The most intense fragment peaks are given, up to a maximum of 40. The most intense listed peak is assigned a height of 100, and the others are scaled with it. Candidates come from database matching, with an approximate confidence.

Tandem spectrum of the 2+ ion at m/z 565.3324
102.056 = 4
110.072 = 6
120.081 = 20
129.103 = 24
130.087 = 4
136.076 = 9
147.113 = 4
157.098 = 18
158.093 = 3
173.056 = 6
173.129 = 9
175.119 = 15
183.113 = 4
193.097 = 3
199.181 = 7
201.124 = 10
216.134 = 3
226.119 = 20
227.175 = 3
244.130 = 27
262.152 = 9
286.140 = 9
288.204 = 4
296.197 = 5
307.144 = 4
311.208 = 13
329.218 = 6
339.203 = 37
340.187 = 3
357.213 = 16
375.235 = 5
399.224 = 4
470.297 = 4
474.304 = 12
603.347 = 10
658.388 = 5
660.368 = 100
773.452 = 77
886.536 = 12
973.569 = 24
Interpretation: (+43.01)-LSIIGEVLSR
ID confidence: 99%
PTMs: carbamylation on the N-terminus
Molecular formula: C49H88N14O16
Calculated monoisotopic mass: 1128.6503 Da
Precursor mass error: -0.0 ppm
Matched intensity: 85%
Backbone bonds with an ion: 9 of 9
Protein: Mitofusin-1 (MFN1, Q8IWA4)
Location: 64-73
Neutral mass: 1128.650 Da
Explained peaks: 175.119 (y1), 262.152 (y2), 375.235 (y3), 474.304 (y4), 603.347 (y5), 660.368 (y6), 773.452 (y7), 886.536 (y8), 973.569 (y9), 157.098 (b1), 244.130 (b2), 357.213 (b3), 470.297 (b4), 158.093 (y1-NH3), 226.119 (b2-H2O), 339.203 (b3-H2O), 129.103 (a1), 216.134 (a2), 329.218 (a3), 173.129 (int SI-CO), 183.113 (int SI-H2O), 199.181 (int II-CO), 201.124 (int SI), 227.175 (int II), 286.140 (int GEV), 399.224 (int IGEV), 102.056 (imm. E)

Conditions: The sample under study is from Homo sapiens. Enzyme used for proteolysis: trypsin. Fragmentation type: HCD.